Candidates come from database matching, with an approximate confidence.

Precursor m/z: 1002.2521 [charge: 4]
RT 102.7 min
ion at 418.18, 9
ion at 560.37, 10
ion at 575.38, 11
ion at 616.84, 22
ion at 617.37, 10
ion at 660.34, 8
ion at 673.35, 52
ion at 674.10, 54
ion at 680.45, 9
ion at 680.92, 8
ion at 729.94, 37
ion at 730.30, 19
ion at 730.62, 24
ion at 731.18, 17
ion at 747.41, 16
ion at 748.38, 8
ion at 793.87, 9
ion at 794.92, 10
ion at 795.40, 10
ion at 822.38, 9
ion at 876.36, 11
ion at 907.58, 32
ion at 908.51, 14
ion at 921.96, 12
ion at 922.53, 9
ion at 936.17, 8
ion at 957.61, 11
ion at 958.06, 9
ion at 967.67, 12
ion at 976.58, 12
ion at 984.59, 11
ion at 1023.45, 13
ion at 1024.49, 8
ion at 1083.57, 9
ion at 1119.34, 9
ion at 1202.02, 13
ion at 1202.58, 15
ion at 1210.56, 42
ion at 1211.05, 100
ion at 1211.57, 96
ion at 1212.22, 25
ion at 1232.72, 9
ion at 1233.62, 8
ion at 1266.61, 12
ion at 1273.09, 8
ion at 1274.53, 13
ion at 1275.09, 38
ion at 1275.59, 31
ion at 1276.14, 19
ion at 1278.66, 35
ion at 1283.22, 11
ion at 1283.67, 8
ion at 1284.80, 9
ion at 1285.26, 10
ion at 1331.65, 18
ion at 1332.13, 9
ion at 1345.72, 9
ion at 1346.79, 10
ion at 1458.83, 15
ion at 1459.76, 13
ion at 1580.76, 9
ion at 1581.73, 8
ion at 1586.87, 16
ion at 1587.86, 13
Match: [+304.2071]-GAAASGSTPDLLIQPADPAEGTTPIEFAFESELDGAR
ID confidence: 0.90
Intensity explained: 41%
Backbone bonds with an ion: 12 of 36
Observed mass: 4004.979 Da
Assignments:
ion at 418.18, 9 "y4+"
ion at 560.37, 10 "?"
ion at 575.38, 11 "b4+"
ion at 616.84, 22 "?"
ion at 617.37, 10 "?"
ion at 660.34, 8 "y6+"
ion at 673.35, 52 "b12++"
ion at 674.10, 54 "?"
ion at 680.45, 9 "?"
ion at 680.92, 8 "?"
ion at 729.94, 37 "b13++"
ion at 730.30, 19 "?"
ion at 730.62, 24 "?"
ion at 731.18, 17 "?"
ion at 747.41, 16 "y7+"
ion at 748.38, 8 "y7+ iso1"
ion at 793.87, 9 "?"
ion at 794.92, 10 "?"
ion at 795.40, 10 "?"
ion at 822.38, 9 "?"
ion at 876.36, 11 "y8+"
ion at 907.58, 32 "b8+"
ion at 908.51, 14 "b8+ iso1"
ion at 921.96, 12 "?"
ion at 922.53, 9 "?"
ion at 936.17, 8 "?"
ion at 957.61, 11 "?"
ion at 958.06, 9 "?"
ion at 967.67, 12 "?"
ion at 976.58, 12 "a9+ or y18-NH3++"
ion at 984.59, 11 "?"
ion at 1023.45, 13 "y9+"
ion at 1024.49, 8 "y9+ iso1"
ion at 1083.57, 9 "?"
ion at 1119.34, 9 "?"
ion at 1202.02, 13 "?"
ion at 1202.58, 15 "?"
ion at 1210.56, 42 "?"
ion at 1211.05, 100 "y23++"
ion at 1211.57, 96 "?"
ion at 1212.22, 25 "?"
ion at 1232.72, 9 "b11+"
ion at 1233.62, 8 "b11+ iso1"
ion at 1266.61, 12 "?"
ion at 1273.09, 8 "?"
ion at 1274.53, 13 "?"
ion at 1275.09, 38 "y24++"
ion at 1275.59, 31 "?"
ion at 1276.14, 19 "?"
ion at 1278.66, 35 "?"
ion at 1283.22, 11 "?"
ion at 1283.67, 8 "?"
ion at 1284.80, 9 "?"
ion at 1285.26, 10 "?"
ion at 1331.65, 18 "?"
ion at 1332.13, 9 "?"
ion at 1345.72, 9 "b12+"
ion at 1346.79, 10 "?"
ion at 1458.83, 15 "b13+"
ion at 1459.76, 13 "b13+ iso1"
ion at 1580.76, 9 "y14+"
ion at 1581.73, 8 "y14+ iso1"
ion at 1586.87, 16 "b14+"
ion at 1587.86, 13 "b14+ iso1"

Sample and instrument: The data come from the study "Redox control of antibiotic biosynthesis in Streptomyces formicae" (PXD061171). Species: Streptomyces formicae. The sample: material: whole-cell biomass; medium: SFM agar; time: 5 days growth. The sample was digested using trypsin. Measured on Orbitrap Eclipse (CID). Fragment m/z values are accurate only to about 0.5.